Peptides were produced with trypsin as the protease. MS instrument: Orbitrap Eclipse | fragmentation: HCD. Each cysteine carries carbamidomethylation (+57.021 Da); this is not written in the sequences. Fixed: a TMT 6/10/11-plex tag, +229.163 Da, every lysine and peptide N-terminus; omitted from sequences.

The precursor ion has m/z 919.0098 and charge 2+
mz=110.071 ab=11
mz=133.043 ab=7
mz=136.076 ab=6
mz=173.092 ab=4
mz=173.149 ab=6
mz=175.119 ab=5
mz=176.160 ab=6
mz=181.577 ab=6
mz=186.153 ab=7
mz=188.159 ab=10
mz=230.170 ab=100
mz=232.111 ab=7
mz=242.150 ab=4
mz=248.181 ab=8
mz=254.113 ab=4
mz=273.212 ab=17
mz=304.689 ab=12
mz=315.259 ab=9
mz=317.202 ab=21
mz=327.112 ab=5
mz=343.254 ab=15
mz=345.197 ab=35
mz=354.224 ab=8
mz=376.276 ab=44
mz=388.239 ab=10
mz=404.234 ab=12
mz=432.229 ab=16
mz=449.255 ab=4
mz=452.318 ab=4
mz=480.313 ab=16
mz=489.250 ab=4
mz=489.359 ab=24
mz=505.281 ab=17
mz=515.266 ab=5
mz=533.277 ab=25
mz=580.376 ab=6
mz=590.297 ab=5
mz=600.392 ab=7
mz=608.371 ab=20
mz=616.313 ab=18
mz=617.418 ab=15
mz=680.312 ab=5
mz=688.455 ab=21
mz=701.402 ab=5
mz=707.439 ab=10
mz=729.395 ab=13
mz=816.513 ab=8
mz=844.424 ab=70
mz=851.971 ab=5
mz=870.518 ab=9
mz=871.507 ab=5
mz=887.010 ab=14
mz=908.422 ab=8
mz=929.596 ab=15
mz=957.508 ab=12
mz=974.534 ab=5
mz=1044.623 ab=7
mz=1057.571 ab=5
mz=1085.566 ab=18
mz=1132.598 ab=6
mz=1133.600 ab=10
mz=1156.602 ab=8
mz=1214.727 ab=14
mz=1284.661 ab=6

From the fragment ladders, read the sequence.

The precursor has m/z 919.0098 and charge 2+, which gives a neutral mass of 1836.005 Da.

From the C-terminus, the y series, with water plus one proton (19.018) as its origin:
y1 376.276: +357.258 = K(+229.16)
y2 489.359: +113.083 = L/I
y3 617.418: +128.059 = Q
y4 688.455: +71.037 = A
y5 816.513: +128.058 = Q
y6 929.596: +113.083 = L/I
y7 1044.623: +115.027 = D
The last y ion falls 792.39 short of MH+, which corresponds to an unassigned stretch

b series, N-terminal residue first, counted from a proton (1.007):
b1 345.197: +344.190 = D with the terminal +229.16
b2 432.229: +87.032 = S
b3 533.277: +101.048 = T
b4 680.312: +147.035 = M(+15.99)
b6 908.422: +228.110 = a gap that could be D + L/I, or E + V, or M + P

From b 680.312, y 1044.623 and the neutral mass: 113.08 = L/I

DSTM[Oxidation]LDLQAQLK, calculated mass 1836.007 Da, is the peptide that was matched. These steps cannot tell L from I.

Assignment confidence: high, 99%
Peak assignments: 230.170 whole tag, 317.202 a1, 345.197 b1, 376.276 y1, 404.234 a2, 432.229 b2, 489.359 y2, 505.281 a3, 515.266 b3-H2O, 533.277 b3, 600.392 y3-NH3, 616.313 b4-CH4SO, 617.418 y3, 680.312 b4, 688.455 y4, 729.395 b5-CH4SO, 816.513 y5, 844.424 b6-CH4SO, 887.010 prec-CH4SO(2+), 908.422 b6, 929.596 y6, 957.508 b7-CH4SO, 1044.623 y7, 1085.566 b8-CH4SO, 1156.602 b9-CH4SO, 1284.661 b10-CH4SO